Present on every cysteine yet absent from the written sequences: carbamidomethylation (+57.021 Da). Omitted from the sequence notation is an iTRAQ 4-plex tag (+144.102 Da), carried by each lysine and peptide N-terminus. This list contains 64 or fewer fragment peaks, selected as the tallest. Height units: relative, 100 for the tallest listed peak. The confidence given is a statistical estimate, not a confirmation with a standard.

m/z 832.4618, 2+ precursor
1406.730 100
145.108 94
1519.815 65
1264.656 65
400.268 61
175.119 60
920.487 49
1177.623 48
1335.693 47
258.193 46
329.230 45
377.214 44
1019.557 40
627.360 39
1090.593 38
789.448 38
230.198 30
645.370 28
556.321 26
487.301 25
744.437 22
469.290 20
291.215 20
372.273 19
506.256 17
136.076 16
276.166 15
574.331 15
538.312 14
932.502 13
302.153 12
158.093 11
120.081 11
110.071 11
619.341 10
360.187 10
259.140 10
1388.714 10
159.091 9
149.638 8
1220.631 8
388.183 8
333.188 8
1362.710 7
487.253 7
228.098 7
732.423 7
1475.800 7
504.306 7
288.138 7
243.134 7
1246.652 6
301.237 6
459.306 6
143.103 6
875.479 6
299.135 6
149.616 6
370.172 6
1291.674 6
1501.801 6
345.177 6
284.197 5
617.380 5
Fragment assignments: y1 (175.119), y2 (276.166), y3 (377.214), y4 (506.256), y5 (619.341), y6 (732.423), y7 (789.448), y8 (920.487), y9 (1019.557), y10 (1090.593), y11 (1177.623), y12 (1264.656), y13 (1335.693), y14 (1406.730), b1 (258.193), b2 (329.230), b3 (400.268), b4 (487.301), b5 (574.331), b6 (645.370), b7 (744.437), b8 (875.479), b9 (932.502), y1-NH3 (158.093), y2-NH3 (259.140), y3-NH3 (360.187), y12-H2O (1246.652), y14-H2O (1388.714), b4-H2O (469.290), b5-H2O (556.321), b6-H2O (627.360), a1 (230.198), a2 (301.237), a3 (372.273), a4 (459.306), internal IE (243.134), internal GLI (284.197), internal VMG (288.138), internal AVM (302.153), internal SSAV (345.177), tag ion (145.108)
Sequences that fit:
1. IAASSAVMGLIETTR (very strong)
PTMs: only the fixed ones; Chemical formula: C68[13C]3H126N19[15N]O23S; Bonds covered: 14 of 14; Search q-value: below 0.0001; From protein: Enoyl-CoA hydratase domain-containing protein 2, mitochondrial (Echdc2, Q3TLP5); Organism: Mus musculus; Observed mass: 1662.909 Da; Order taken from the database: none

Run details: The origin of the sample is Mus musculus. Experimental condition: material: sperm; itraq mix: Cmtm4 knockout and wild type. Digestion: trypsin. The experiment used Q Exactive as its mass spectrometer.